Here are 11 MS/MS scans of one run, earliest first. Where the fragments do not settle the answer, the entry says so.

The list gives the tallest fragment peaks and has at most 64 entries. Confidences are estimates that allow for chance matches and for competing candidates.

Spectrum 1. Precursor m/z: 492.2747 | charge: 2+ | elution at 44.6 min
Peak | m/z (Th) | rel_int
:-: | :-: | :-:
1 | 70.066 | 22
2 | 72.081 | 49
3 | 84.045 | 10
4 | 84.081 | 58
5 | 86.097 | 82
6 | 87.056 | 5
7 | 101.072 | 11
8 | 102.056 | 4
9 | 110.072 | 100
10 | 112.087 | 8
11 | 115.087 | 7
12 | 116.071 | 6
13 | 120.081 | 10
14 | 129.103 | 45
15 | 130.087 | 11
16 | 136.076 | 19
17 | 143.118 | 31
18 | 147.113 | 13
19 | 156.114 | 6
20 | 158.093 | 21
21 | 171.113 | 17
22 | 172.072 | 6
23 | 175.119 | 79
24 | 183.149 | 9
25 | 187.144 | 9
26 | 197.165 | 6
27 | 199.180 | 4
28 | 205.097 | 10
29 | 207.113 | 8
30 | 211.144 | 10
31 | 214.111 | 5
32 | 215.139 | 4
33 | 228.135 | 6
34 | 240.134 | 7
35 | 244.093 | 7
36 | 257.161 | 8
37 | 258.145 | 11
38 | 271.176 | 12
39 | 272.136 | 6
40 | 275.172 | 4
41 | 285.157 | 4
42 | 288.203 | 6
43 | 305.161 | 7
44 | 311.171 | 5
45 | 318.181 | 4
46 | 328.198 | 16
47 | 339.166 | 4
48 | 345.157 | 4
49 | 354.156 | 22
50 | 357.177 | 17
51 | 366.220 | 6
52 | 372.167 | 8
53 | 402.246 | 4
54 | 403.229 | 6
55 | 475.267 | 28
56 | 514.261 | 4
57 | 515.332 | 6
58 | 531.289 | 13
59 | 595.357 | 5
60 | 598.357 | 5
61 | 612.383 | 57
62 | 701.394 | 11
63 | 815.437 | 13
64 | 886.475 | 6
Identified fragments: y1 (175.119); y3 (402.246); y4 (515.332); y5 (612.383); b3 (372.167); y1-NH3 (158.093); y2-NH3 (272.136); y5-NH3 (595.357); b3-H2O (354.156); a2 (207.113); internal-PL-CO (183.149); internal-PL (211.144); internal-LN (228.135); imm(P) (70.066); imm(L/I) (86.097); imm(N) (87.056); imm(H) (110.072); imm(R-NH3) (112.087); imm(Y) (136.076)
ID: AYHPLLNR
Certainty: 0.95
Mods: none
Monoisotopic mass: 982.5348 Da
Explained intensity: 47%

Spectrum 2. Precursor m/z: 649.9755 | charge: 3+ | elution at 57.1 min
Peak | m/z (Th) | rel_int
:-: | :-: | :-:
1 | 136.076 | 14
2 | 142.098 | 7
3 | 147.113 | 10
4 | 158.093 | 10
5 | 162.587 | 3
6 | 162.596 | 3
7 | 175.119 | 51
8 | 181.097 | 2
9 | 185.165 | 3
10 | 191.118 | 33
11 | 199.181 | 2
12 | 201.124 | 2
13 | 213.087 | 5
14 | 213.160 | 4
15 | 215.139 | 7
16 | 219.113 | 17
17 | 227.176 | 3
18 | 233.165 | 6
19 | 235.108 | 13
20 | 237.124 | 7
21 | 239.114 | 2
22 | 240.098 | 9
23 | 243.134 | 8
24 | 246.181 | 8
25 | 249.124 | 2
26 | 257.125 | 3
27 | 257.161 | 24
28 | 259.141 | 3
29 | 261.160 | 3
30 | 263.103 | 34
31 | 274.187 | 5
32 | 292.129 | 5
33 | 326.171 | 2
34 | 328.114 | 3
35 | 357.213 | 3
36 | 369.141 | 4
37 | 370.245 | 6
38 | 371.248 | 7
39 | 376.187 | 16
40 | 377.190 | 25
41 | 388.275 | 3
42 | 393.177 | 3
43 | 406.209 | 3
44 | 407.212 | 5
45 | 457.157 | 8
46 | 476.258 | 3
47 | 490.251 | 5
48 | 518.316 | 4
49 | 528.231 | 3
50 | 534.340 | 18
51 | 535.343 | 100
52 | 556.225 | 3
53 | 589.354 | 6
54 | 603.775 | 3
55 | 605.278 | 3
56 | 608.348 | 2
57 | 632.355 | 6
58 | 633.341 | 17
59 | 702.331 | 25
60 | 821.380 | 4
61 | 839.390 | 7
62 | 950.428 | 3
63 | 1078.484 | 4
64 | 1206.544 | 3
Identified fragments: y1 (147.113); y2 (246.181); y4 (490.251); y5 (605.278); y6 (702.331); y7 (839.390); b2 (219.113); y3-H2O (357.213); y7-H2O (821.380); y8-NH3 (950.428); y9-NH3 (1078.484); y10-NH3 (1206.544); y10-NH3++ (603.775); a2 (191.118); internal-PDD (328.114); internal-TYQ (393.177); internal-PDDE (457.157); internal-PDDEV (556.225); imm(Y) (136.076)
ID: AFIETYQQQHPDDEVK
Certainty: 0.90
Mods: none
Monoisotopic mass: 1946.9010 Da
Explained intensity: 26%
Protein: FMN-dependent NADH:quinone oxidoreductase (azoR, Q99X11)
Protein's organism: Staphylococcus aureus

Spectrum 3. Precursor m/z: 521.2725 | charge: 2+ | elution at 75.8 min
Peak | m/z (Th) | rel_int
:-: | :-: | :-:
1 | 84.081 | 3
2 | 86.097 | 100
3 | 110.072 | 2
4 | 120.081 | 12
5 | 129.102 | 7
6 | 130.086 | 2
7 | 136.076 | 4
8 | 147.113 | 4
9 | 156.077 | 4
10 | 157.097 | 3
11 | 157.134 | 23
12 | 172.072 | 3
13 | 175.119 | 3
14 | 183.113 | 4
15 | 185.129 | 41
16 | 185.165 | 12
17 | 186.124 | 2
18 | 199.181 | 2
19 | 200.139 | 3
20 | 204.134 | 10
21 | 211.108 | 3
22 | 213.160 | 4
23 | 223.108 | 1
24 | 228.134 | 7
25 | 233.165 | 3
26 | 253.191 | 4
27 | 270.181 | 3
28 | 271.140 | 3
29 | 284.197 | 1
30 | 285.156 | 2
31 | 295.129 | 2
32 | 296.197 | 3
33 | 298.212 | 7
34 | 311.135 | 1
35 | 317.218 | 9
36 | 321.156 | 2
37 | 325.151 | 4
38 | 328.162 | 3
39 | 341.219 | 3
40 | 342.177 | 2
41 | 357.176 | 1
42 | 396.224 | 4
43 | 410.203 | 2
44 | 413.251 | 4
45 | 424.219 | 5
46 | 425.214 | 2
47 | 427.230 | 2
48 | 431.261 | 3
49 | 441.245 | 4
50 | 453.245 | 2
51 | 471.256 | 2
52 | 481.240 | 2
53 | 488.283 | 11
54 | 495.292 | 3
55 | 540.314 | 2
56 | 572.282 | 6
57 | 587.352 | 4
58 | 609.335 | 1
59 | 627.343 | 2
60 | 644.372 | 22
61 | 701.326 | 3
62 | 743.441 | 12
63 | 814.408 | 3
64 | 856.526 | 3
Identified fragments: y1 (175.119); y3 (425.214); y4 (572.282); y5 (701.326); y6 (814.408); b2 (228.134); b3 (341.219); y2-NH3 (321.156); b2-NH3 (211.108); a2 (200.139); internal-NLE (357.176); imm(L/I) (86.097); imm(F) (120.081); imm(Y) (136.076)
ID: LNLEFSYR
Certainty: 0.99
Mods: none
Monoisotopic mass: 1040.5291 Da
Explained intensity: 36%

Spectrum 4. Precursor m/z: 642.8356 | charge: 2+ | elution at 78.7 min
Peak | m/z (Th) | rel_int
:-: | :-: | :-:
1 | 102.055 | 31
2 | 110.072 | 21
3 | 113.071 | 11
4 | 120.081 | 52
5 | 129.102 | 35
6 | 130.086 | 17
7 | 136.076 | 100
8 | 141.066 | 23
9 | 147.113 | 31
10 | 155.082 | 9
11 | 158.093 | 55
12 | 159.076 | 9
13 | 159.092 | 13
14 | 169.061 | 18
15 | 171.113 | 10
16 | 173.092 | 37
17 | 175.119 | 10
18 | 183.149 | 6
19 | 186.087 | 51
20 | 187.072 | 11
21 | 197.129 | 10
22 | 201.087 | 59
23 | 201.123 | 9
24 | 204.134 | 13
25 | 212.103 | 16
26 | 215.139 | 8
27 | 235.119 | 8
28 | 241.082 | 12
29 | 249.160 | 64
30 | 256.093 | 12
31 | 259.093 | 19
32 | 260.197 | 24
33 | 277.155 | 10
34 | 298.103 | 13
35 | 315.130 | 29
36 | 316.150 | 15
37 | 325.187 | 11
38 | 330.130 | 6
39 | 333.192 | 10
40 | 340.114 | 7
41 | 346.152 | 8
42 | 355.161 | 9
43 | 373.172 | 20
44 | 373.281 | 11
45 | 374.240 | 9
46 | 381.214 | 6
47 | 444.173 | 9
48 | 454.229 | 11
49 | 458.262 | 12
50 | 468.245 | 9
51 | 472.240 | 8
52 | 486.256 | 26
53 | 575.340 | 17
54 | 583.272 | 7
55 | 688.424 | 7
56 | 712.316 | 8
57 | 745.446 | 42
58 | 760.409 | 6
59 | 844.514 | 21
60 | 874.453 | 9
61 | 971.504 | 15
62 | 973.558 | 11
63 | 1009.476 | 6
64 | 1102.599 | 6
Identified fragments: y1 (147.113); y2 (260.197); y6 (760.409); y7 (874.453); y8 (971.504); y8++ (486.256); b2 (201.087); y1-H2O (129.102); y1-NH3 (130.086); a2 (173.092); imm(E) (102.055)
ID: AELPNLEEELK
Certainty: 0.50
Runners-up: AELPNIEEELK 0.50

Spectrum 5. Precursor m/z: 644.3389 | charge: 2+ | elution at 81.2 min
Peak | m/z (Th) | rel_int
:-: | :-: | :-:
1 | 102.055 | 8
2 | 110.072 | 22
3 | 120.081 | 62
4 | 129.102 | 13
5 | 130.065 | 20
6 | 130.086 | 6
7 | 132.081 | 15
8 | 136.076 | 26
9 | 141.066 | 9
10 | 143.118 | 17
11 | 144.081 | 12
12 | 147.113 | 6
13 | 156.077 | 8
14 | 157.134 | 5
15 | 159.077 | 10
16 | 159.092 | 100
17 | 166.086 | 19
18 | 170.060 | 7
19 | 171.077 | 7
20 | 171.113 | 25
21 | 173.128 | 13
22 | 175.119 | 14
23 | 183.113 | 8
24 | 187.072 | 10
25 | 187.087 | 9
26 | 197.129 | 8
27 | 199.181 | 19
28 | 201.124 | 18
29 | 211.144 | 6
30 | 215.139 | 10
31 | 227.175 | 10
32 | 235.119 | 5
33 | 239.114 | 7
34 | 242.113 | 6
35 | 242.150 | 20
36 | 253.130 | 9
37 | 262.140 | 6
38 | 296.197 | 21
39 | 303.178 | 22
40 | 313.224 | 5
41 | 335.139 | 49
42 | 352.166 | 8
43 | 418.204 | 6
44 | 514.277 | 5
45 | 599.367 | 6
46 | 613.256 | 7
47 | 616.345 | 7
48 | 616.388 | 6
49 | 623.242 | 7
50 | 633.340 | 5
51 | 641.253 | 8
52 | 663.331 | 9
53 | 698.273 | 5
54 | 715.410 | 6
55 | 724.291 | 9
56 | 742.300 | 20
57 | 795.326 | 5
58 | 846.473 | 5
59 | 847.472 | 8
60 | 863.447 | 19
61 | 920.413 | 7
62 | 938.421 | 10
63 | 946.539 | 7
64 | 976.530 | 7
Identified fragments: y1 (175.119); y5 (616.345); y6 (715.410); y9-H2O++ (514.277); a1 (102.055); a2 (215.139)
ID: ELAMQVAEQLR
Certainty: 0.90
Mods: none
Monoisotopic mass: 1286.6653 Da
Explained intensity: 6%
Protein: DEAD-box ATP-dependent RNA helicase CshA (cshA, Q99SH6)
Protein's organism: Staphylococcus aureus

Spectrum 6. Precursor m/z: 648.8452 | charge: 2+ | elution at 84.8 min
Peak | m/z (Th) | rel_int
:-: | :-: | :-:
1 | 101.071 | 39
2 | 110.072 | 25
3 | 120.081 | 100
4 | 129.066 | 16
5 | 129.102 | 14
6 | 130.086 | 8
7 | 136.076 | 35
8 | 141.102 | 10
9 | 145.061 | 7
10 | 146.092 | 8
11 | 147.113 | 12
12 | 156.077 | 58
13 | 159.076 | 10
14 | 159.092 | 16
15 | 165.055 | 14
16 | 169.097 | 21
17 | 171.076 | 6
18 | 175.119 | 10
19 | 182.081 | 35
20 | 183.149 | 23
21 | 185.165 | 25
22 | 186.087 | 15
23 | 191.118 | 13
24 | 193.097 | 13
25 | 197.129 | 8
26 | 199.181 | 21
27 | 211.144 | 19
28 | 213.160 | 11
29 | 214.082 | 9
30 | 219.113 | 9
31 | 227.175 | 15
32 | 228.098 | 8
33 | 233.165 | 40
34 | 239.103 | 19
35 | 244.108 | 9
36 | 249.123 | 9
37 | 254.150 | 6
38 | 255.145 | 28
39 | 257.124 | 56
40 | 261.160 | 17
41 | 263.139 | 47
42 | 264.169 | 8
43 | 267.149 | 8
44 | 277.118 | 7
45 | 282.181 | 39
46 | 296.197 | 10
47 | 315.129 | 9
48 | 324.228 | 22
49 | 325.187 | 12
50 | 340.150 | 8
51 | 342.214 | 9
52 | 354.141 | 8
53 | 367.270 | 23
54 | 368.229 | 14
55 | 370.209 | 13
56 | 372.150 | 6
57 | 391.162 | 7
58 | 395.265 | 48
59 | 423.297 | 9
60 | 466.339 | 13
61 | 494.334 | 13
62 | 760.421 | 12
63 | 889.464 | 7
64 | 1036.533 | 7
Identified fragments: y1 (147.113); y8 (760.421); y9 (889.464); y10 (1036.533); b2 (261.160); y1-H2O (129.102); y1-NH3 (130.086); a2 (233.165); imm(F) (120.081)
ID: IFFEGDASAIVK
Certainty: 0.90
Mods: none
Monoisotopic mass: 1295.6762 Da
Explained intensity: 19%

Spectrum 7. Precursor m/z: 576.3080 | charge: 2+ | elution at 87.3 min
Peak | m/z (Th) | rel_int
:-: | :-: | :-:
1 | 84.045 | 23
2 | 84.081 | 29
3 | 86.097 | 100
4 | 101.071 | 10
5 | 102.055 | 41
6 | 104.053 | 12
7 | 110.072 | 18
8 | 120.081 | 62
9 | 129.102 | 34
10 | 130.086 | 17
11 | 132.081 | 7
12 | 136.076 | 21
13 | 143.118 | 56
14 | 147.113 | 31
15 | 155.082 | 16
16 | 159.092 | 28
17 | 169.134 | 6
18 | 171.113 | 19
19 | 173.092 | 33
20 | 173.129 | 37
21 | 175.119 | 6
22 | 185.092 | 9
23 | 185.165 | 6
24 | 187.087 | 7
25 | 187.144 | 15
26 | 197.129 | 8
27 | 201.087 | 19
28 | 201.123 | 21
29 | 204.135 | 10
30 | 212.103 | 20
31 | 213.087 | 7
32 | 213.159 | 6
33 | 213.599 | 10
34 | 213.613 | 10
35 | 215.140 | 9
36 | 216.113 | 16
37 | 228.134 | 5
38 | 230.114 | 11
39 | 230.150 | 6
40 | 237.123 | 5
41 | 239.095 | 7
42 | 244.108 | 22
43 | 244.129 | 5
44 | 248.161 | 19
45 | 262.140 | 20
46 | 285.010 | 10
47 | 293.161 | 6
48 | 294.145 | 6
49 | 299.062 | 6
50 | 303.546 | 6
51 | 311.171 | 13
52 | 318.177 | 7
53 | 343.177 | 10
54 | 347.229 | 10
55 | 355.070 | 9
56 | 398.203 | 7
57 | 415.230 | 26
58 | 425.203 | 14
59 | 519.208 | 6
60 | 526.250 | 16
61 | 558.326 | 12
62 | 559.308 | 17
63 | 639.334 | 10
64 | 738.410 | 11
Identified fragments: y1 (147.113); y2 (262.140); y3 (425.203); y4 (526.250); y5 (639.334); y6 (738.410); b2 (171.113); b3 (228.134); y1-H2O (129.102); y1-NH3 (130.086); y2-H2O (244.129); a2 (143.118); internal-GWV (343.177); imm(K-NH3) (84.081); imm(L/I) (86.097); imm(Y) (136.076); imm(W) (159.092)
ID: GLGWVLTYDK
Certainty: 0.99
Mods: none
Monoisotopic mass: 1150.6023 Da
Explained intensity: 39%

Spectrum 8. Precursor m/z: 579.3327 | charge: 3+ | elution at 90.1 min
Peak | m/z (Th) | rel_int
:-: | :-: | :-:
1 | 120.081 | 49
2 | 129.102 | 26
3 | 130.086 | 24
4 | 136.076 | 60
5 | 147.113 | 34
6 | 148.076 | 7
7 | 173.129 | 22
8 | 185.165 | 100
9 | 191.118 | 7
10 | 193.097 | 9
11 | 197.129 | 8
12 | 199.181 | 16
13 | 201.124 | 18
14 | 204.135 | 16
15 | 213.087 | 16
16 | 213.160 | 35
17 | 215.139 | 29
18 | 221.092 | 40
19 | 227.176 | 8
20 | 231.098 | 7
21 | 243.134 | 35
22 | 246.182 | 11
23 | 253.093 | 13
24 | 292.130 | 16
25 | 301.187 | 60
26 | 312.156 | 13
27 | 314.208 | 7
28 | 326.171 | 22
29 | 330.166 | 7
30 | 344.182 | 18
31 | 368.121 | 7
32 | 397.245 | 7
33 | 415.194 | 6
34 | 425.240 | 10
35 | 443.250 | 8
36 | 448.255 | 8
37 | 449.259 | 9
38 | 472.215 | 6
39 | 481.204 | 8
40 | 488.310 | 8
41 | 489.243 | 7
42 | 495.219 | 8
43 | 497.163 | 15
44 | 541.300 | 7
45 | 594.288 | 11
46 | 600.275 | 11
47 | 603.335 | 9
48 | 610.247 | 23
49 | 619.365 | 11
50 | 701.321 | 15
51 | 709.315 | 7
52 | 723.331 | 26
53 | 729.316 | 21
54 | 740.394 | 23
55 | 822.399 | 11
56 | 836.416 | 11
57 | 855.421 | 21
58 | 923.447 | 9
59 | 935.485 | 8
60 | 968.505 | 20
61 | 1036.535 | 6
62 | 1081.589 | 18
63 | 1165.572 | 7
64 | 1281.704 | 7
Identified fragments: y1 (147.113); y2 (246.182); y4 (488.310); y5 (603.335); y6 (740.394); y7 (855.421); y8 (968.505); y9 (1081.589); y9++ (541.300); y11 (1281.704); b2 (213.160); y1-H2O (129.102); y1-NH3 (130.086); a2 (185.165); internal-ETV-H2O (312.156); internal-TVL (314.208); internal-IET-H2O (326.171); internal-ETV (330.166); internal-IET (344.182); internal-DHD (368.121); internal-IETV (443.250); internal-LDHD (481.204); internal-HDEI (495.219); internal-DHDE (497.163)
ID: VIIETVLLDHDEIVK
Certainty: 0.99
Mods: none
Monoisotopic mass: 1734.9768 Da
Explained intensity: 40%
Probable co-eluting peptide: REEGQEINLMQFIK/3 at m/z 578.97, with b3 (415.194); b4 (472.215); b5 (600.275); b6 (729.316)

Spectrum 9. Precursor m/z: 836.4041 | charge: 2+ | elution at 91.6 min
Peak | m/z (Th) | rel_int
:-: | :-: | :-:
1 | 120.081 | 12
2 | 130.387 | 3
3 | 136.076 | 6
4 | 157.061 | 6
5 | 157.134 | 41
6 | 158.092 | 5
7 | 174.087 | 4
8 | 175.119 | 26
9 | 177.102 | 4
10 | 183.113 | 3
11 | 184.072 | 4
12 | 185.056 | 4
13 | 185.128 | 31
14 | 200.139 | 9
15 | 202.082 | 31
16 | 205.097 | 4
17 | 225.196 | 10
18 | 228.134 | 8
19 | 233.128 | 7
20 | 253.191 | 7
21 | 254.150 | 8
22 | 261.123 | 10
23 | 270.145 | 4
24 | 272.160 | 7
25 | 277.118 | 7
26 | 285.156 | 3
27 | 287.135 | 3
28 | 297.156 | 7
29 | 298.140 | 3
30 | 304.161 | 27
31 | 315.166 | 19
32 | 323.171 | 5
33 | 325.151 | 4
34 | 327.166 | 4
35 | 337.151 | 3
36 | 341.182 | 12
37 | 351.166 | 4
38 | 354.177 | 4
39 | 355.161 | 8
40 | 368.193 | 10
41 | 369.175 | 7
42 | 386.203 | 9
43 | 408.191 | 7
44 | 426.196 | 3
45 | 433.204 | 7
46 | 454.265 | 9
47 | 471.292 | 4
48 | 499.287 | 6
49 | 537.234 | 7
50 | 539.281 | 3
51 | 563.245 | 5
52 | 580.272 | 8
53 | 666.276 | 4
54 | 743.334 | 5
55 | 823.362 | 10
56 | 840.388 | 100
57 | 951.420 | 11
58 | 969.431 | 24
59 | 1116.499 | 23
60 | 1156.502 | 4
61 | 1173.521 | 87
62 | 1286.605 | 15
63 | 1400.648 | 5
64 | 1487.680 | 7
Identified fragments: y1 (175.119); y2 (304.161); y3 (433.204); y4 (580.272); y5 (743.334); y6 (840.388); y7 (969.431); y8 (1116.499); y9 (1173.521); y10 (1286.605); y11 (1400.648); y12 (1487.680); b2 (185.128); b3 (272.160); b4 (386.203); b5 (499.287); y1-NH3 (158.092); y2-NH3 (287.135); y4-NH3 (563.245); y6-NH3 (823.362); y7-H2O (951.420); y9-NH3 (1156.502); b3-H2O (254.150); b4-H2O (368.193); b4-NH3 (369.175); b6-NH3 (539.281); a2 (157.134); a5 (471.292); internal-SN-CO (174.087); internal-GF-CO (177.102); internal-SN-H2O (184.072); internal-NL-CO (200.139); internal-SN (202.082); internal-GF (205.097); internal-NL (228.134); internal-PY-CO (233.128); internal-PY (261.123); internal-FE (277.118); internal-NLG (285.156); internal-LSN-H2O (297.156); internal-LSN (315.166); internal-PYF (408.191); internal-FEPY (537.234); internal-PYFEE (666.276); imm(F) (120.081); imm(Y) (136.076)
ID: ALSNLGFEPYFEER
Certainty: 0.99
Mods: none
Monoisotopic mass: 1670.7940 Da
Explained intensity: 87%

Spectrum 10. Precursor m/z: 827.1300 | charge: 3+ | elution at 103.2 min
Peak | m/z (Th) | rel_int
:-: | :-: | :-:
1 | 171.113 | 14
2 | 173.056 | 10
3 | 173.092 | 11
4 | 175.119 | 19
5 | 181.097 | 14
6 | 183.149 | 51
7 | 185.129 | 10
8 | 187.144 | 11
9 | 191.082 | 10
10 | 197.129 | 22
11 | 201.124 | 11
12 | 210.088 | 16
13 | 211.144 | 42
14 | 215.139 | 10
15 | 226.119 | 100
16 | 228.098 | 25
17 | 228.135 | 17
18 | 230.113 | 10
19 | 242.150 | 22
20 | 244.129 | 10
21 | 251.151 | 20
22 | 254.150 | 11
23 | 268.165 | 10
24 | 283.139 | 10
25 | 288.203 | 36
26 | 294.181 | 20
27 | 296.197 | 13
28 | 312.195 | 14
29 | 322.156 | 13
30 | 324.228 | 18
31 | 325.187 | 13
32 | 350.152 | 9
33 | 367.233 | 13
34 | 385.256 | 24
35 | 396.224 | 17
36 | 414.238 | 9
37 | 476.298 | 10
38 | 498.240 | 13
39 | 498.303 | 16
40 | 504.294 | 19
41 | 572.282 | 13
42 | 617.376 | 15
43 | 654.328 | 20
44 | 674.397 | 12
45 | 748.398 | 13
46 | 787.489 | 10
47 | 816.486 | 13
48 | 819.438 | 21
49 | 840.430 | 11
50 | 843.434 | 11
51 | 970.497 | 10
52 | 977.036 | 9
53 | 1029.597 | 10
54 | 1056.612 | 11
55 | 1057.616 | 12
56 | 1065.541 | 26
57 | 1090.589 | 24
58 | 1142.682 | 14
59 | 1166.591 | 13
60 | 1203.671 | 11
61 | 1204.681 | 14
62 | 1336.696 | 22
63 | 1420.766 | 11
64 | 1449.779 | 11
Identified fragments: y4 (498.240); y6 (654.328); y8 (840.430); y10 (1065.541); y11 (1166.591); y13 (1336.696); y14 (1449.779); y19++ (977.036); y24++ (1204.681); b2 (173.092); b3 (244.129); b5 (414.238); b3-H2O (226.119); b5-H2O (396.224); internal-AIG (242.150); internal-GIP (268.165); internal-LTP-H2O (294.181); internal-PVV (296.197); internal-LTP (312.195); internal-GIPV (367.233); internal-PVVAH (504.294); internal-PVVAHL (617.376)
ID: ATAIGIPVVAHLGLTPQSVGVMGYK
Certainty: 0.99
Mods: none
Monoisotopic mass: 2478.3669 Da
Explained intensity: 38%
Protein: 3-methyl-2-oxobutanoate hydroxymethyltransferase (panB, Q931E6)
Protein's organism: Staphylococcus aureus
Probable co-eluting peptide: DGTPIILLNDHYTLGSYPQIGTIASYHLTK/4 at m/z 826.18, with b2 (173.056); y4 (498.303); y6 (748.398); y7 (819.438); y10 (1090.589); y11 (1203.671)

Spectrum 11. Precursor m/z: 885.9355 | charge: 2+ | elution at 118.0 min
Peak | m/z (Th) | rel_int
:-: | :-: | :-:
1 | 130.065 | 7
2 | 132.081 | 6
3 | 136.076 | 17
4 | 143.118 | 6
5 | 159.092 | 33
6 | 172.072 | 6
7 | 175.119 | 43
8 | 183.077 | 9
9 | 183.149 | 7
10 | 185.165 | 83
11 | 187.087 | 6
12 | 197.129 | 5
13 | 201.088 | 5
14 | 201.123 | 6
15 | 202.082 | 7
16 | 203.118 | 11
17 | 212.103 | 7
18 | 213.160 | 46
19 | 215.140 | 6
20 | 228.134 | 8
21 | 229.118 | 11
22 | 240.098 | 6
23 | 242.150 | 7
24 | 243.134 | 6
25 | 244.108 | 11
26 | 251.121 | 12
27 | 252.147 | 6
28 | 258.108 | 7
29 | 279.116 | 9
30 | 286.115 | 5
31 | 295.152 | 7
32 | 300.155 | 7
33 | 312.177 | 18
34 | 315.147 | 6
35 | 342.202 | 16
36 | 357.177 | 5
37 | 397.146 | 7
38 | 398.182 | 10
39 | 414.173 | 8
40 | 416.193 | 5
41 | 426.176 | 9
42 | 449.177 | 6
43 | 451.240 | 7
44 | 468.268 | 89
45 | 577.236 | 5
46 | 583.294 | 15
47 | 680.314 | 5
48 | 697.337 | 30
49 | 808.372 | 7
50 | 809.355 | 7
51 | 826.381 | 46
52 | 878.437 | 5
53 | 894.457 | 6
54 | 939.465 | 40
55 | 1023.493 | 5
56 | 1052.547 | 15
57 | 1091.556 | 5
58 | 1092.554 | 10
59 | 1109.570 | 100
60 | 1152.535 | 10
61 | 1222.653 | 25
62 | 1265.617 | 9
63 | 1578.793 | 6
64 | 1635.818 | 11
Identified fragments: y1 (175.119); y7 (894.457); y8 (1023.493); y9 (1152.535); y10 (1265.617); y11++ (697.337); b2 (279.116); a2 (251.121)
ID: FMVQLEEMVFNLDR
Certainty: 0.90
Mods: none
Monoisotopic mass: 1769.8481 Da
Explained intensity: 13%
Protein: DUF47 domain-containing protein (ykaA, A0A0D1GNJ9)
Protein's organism: Staphylococcus aureus

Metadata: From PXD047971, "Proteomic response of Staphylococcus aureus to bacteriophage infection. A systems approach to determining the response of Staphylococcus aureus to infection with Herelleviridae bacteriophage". Sample organism: Staphylococcus aureus. Conditions of this sample: strain: SA191REV (sequence type 239); material: cells; medium: LB. Proteins were cut into peptides with trypsin. The mass spectrometer was Q Exactive HF.